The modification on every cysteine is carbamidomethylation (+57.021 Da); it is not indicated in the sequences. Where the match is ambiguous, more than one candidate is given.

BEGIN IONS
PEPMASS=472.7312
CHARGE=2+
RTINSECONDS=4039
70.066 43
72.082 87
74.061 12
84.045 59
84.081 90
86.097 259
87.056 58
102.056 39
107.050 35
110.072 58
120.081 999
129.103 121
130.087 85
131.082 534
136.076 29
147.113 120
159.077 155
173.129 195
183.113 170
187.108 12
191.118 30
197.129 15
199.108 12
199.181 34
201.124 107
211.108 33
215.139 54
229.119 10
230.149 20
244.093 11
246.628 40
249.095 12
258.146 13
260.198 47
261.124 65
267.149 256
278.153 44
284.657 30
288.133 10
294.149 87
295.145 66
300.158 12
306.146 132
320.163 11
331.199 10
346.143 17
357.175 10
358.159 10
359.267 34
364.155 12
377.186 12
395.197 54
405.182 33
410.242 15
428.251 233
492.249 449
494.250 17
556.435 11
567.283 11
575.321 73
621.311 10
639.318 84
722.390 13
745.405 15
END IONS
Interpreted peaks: imm P = 70.07 | imm T = 74.06 | imm K-NH3 = 84.08 | imm F = 120.08 | y_1-H2O = 129.10 | y_1-NH3 = 130.09 | a_2 = 131.08 | y_1 = 147.11 | b_2 = 159.08 | internal-PT = 199.11 | y_2-CH4SO = 230.15 | y_4^2+ = 246.63 | internal-FF-CO = 267.15 | a_3 = 278.15 | b_3-H2O = 288.13 | y_2 = 294.15 | internal-FF = 295.15 | b_3 = 306.15 | y_5^2+ = 320.16 | y_3-CH4SO = 331.20 | internal-PTM[Oxidation] = 346.14 | y_3-H2O = 377.19 | y_3 = 395.20 | y_4-CH4SO = 428.25 | y_4 = 492.25 | y_5-CH4SO = 575.32 | y_5-H2O = 621.31 | y_5 = 639.32 | y_6-CH4SO = 722.39
Matches: {"SAFFPTM[Oxidation]K": 0.99}
Mods: oxidation on M7 | Chemical formula: C44H65N9O12S | Precursor mass error: +0.5 ppm | From protein: CvpA family protein (F7218_00235, A0A7K1NYQ1) | Precursor neutral mass: 943.448 Da | Stretches of unproven order: S1-A2

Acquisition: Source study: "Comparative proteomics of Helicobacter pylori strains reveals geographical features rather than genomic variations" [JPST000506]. Conditions of this sample: organism: Helicobacter pylori. Digestion: trypsin.